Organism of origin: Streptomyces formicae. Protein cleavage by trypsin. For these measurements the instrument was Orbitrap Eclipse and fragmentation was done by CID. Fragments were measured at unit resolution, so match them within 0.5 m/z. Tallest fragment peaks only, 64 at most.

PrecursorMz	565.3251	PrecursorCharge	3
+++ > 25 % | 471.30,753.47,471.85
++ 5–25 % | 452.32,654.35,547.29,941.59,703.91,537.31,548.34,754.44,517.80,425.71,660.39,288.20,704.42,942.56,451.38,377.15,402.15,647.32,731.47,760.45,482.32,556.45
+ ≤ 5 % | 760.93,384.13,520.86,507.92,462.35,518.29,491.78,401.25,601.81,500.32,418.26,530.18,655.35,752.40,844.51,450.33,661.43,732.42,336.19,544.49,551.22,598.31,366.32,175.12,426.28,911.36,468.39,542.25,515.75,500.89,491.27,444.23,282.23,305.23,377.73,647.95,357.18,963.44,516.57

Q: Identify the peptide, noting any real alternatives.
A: [TMTpro]-YGEVPLAC[Carbamidomethyl]VILR [99%]

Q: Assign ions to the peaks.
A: y2 288.20 | y3 401.25 | b5++ 425.71 | y8++ 471.30 | y4 500.32 | b7++ 517.80 | y9++ 520.86 | b9++ 647.32 | b3 654.35 | b3 isotope 655.35 | y5 660.39 | y5 isotope 661.43 | b10++ 703.91 | y6 731.47 | y6 isotope 732.42 | b4 753.47 | b4 isotope 754.44 | b11++ 760.45 | y7 844.51 | y8 941.59 | y8 isotope 942.56

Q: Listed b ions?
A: b3, b4, b5, b7, b9, b10 and b11.

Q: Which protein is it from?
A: Acetoacetyl-CoA synthetase / Long-chain-fatty-acid--CoA ligase (KY5_6528, A0A291QJ60), residues 483 to 494.